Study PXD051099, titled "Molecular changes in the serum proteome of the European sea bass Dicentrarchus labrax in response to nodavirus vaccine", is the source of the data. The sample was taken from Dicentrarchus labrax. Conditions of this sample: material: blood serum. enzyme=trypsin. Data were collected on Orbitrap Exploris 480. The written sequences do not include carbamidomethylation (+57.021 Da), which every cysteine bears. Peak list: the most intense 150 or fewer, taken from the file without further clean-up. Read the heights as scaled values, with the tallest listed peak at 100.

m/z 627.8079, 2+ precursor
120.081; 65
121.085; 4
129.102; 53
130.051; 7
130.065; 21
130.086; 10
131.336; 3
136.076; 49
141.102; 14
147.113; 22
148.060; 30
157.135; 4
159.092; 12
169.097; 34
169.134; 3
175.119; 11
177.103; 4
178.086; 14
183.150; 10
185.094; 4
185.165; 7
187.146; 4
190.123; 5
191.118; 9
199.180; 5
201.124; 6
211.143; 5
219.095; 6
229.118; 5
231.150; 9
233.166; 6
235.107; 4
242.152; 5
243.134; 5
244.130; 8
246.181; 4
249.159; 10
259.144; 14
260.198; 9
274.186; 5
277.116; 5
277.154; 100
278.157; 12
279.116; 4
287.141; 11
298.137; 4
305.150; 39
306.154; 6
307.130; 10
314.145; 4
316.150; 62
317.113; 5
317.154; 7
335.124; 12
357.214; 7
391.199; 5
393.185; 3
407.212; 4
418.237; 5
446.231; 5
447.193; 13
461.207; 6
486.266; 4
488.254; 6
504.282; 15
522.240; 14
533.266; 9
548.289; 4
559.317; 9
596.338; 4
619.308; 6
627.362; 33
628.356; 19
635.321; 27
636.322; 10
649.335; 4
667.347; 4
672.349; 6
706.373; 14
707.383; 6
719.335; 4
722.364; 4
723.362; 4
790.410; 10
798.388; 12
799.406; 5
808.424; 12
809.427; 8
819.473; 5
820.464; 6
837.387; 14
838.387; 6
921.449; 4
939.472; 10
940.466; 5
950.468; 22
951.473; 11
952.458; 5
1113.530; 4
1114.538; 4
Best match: (ac)-VYLDKFMPAE
Posterior probability: 85%
Other candidates: none
Mods: acetylation on the N-terminus; Precursor error: +0.8 ppm; Backbone bonds with an ion: 8 of 9; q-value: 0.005; From protein: Apolipoprotein A-II (apoa2, A0A8C4DAE6); Location: 134-143; Precursor neutral mass: 1253.601 Da; Residues the ladder does not order: K5-F6
Ions assigned: 120.081 is imm F, 121.085 is imm F isotope, 130.051 is y1-H2O, 136.076 is imm Y, 141.102 is internal PA-CO, 148.060 is y1, 169.097 is internal PA, 201.124 is internal LD-CO, 219.095 is y2, 229.118 is internal LD, 244.130 is internal DK, 277.154 is a2, 278.157 is a2 isotope, 279.116 is internal FM, 287.141 is b2-H2O, 298.137 is y3-H2O, 305.150 is b2, 306.154 is b2 isotope, 316.150 is y3, 317.154 is y3 isotope, 357.214 is internal LDK, 391.199 is internal DKF, 407.212 is internal KFM, 418.237 is b3, 447.193 is y4, 504.282 is internal LDKF, 522.240 is internal DKFM, 533.266 is b4, 619.308 is p-NH3 2+, 722.364 is y6, 790.410 is b6-H2O, 808.424 is b6, 809.427 is b6 isotope, 837.387 is y7, 838.387 is y7 isotope, 921.449 is b7-H2O, 939.472 is b7, 950.468 is y8, 951.473 is y8 isotope, 1113.530 is y9, 1114.538 is y9 isotope